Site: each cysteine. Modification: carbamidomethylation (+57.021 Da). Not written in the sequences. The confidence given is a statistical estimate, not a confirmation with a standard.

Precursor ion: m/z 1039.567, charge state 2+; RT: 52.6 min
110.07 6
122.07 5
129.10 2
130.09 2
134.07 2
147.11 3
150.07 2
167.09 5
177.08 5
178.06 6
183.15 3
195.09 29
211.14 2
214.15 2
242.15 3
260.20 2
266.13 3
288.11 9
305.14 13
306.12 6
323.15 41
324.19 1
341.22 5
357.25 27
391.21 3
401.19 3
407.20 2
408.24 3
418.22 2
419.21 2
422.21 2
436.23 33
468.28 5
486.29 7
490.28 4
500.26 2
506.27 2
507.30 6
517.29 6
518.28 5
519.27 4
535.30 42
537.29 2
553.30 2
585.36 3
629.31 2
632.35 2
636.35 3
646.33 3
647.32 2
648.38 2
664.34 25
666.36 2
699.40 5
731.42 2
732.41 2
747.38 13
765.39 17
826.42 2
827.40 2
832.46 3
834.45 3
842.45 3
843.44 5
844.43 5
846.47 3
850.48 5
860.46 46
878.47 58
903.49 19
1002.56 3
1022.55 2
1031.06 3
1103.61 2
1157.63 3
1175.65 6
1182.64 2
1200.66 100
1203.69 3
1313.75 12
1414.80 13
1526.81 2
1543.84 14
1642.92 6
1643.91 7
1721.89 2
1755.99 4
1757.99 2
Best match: GHQLVETLPTVGFNVEPLK (confidence 0.99)
Modified residues: none | Monoisotopic mass: 2077.1208 Da | Bonds covered: 17 of 18 | Organism: Homo sapiens | Precursor neutral mass: 2077.119 Da | Order not shown by the fragments: G1-H2
Peak labels: 110.07 -> imm(H), 129.10 -> y1-H2O, 130.09 -> y1-NH3, 147.11 -> y1, 167.09 -> a2, 177.08 -> b2-H2O, 183.15 -> int LP-CO, 195.09 -> b2, 211.14 -> int LP, 214.15 -> int QL-CO, 242.15 -> int QL, 260.20 -> y2, 266.13 -> int HQ, 305.14 -> b3-H2O, 306.12 -> b3-NH3, 323.15 -> b3, 341.22 -> int QLV, 357.25 -> y3, 418.22 -> b4-H2O, 436.23 -> b4, 468.28 -> y4-H2O, 486.29 -> y4, 507.30 -> a5, 517.29 -> b5-H2O, 518.28 -> b5-NH3, 535.30 -> b5, 585.36 -> y5, 636.35 -> a6, 646.33 -> b6-H2O, 647.32 -> b6-NH3, 664.34 -> b6, 699.40 -> y6, 765.39 -> b7, 846.47 -> y7, 850.48 -> a8, 860.46 -> b8-H2O, 878.47 -> b8, 903.49 -> y8, 1002.56 -> y9, 1031.06 -> parent-NH3^2, 1103.61 -> y10, 1157.63 -> b11-H2O, 1175.65 -> b11, 1182.64 -> y11-H2O, 1200.66 -> y11, 1313.75 -> y12, 1414.80 -> y13, 1526.81 -> y14-NH3, 1543.84 -> y14, 1721.89 -> b16, 1755.99 -> y16

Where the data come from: organism=Homo sapiens. Digest: trypsin. The method of fragmentation was HCD.